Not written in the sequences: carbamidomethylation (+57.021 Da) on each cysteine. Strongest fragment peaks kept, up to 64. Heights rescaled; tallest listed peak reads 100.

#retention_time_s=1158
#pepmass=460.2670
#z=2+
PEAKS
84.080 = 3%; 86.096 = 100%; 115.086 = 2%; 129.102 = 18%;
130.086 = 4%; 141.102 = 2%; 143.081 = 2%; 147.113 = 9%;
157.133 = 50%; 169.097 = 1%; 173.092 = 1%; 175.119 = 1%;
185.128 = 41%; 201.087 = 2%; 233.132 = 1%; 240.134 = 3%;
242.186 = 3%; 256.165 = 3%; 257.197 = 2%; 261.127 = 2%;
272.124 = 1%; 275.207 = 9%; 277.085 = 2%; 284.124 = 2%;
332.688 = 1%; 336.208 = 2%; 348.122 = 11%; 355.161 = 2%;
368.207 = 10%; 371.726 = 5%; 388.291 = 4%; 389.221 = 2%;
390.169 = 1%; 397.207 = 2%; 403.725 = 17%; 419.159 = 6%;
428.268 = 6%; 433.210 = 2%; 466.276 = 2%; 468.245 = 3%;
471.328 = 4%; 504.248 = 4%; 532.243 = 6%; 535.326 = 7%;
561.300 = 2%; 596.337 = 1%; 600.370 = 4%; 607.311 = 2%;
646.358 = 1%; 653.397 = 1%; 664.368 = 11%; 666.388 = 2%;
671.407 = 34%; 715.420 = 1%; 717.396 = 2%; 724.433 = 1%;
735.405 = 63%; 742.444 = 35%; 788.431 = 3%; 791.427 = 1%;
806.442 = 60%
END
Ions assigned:
| m/z | ion |
|---|---|
| 147.113 | y1 +K |
| 275.207 | y2 +K |
| 388.291 | y3 +I |
| 535.326 | y4 +M(ox) |
| 664.368 | y5 +E |
| 332.688 | y5 2+ |
| 735.405 | y6 +A |
| 368.207 | y6 2+ |
| 806.442 | y7 +A |
| 403.725 | y7 2+ |
| 185.128 | b2 +IA |
| 256.165 | b3 +A |
| 532.243 | b5 +EM(ox) |
| 129.102 | y1-H2O |
| 130.086 | y1-NH3 |
| 257.197 | y2-H2O |
| 471.328 | y4-CH4SO |
| 600.370 | y5-CH4SO |
| 646.358 | y5-H2O |
| 671.407 | y6-CH4SO |
| 717.396 | y6-H2O |
| 336.208 | y6-CH4SO 2+ |
| 742.444 | y7-CH4SO |
| 788.431 | y7-H2O |
| 371.726 | y7-CH4SO 2+ |
| 468.245 | b5-CH4SO |
| 157.133 | a2 |
| 504.248 | a5 |
| 428.268 | precursor-CH4SO 2+ |
| 115.086 | internal AA-CO |
| 143.081 | internal AA |
| 173.092 | internal AE-CO |
| 201.087 | internal AE |
| 233.132 | internal M(ox)I-CO |
| 242.186 | internal IK |
| 261.127 | internal M(ox)I |
| 272.124 | internal AAE |
| 277.085 | internal EM(ox) |
| 348.122 | internal AEM(ox) |
| 389.221 | internal M(ox)IK |
| 390.169 | internal EM(ox)I |
| 419.159 | internal AAEM(ox) |
| 84.080 | imm(K-NH3) |
| 86.096 | imm(L/I) |
Candidate: IAAEM(ox)IKK
Match confidence: 99%
Calculated monoisotopic mass: 918.5208 Da
Precursor mass error: -1.5 ppm
Bond coverage: 7 of 7
Precursor neutral mass: 918.519 Da
Residues the ladder does not order: none

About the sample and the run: Sample species: Prevotella intermedia ATCC 25611 = DSM 20706. Experimental condition: strain: ATCC 25611. Digested with trypsin. The instrument used was Orbitrap Fusion Lumos.